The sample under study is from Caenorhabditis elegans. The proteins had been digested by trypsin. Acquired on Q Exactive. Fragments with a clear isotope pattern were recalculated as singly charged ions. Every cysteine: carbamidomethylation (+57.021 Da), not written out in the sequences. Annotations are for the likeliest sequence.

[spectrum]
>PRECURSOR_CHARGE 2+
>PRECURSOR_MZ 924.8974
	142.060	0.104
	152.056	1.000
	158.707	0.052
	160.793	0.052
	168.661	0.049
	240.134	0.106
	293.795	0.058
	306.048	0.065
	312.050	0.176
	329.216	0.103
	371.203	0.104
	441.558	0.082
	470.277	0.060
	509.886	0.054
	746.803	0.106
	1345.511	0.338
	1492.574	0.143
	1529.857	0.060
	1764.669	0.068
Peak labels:
371.203 y3
470.277 y4
1345.511 y12
1492.574 y13
746.803 y13^2
240.134 b3-H2O
Likeliest peptide: LSGVFGNDDDEDDVHSK, 0.90
Mods: none
Chemical formula: C76H113N21O33
Monoisotopic mass: 1847.7810 Da
Share of listed intensity explained: 31%
Backbone bonds with an ion: 4 of 16
Source protein: RRM domain-containing protein (rbm-25, H2L2D0)
Organism: Caenorhabditis elegans
Neutral mass: 1847.780 Da
Order not fixed by the main ion series: L1-V4, G6-D13, H15-K17